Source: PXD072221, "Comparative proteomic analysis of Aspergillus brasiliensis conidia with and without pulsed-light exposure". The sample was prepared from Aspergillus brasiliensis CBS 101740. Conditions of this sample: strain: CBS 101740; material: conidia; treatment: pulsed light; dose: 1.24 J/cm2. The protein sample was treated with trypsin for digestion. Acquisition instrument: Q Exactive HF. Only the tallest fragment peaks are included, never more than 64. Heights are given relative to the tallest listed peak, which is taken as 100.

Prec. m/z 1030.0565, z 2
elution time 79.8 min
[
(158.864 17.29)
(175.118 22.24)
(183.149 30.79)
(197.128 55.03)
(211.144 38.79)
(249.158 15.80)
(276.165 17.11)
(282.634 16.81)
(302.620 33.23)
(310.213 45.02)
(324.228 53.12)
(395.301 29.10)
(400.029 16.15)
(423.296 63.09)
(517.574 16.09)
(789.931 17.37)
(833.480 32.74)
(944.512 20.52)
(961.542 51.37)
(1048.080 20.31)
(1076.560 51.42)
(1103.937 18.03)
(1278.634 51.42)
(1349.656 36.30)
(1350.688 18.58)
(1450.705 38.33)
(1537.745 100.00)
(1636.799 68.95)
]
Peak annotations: 175.118 = y1 | 183.149 = int(PI-CO) | 197.128 = b2 | 211.144 = int(PI) | 276.165 = y2 | 310.213 = b3 | 324.228 = int(PII) | 395.301 = a4 | 423.296 = b4 | 833.480 = y7 | 944.512 = y8-NH3 | 961.542 = y8 | 1076.560 = y9 | 1278.634 = y11 | 1349.656 = y12 | 1450.705 = y13 | 1537.745 = y14 | 1636.799 = y15
What it could be:
#1 VPIIVSTASDDQPLFSITR	firm
Mods: none
Calculated monoisotopic mass: 2058.0997 Da
Share of listed intensity explained: 81%
Bond coverage: 12 of 18
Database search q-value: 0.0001
Species: Aspergillus brasiliensis
Neutral mass: 2058.098 Da
Residues the ladder does not order: V1-P2, S9-D10, P13-I17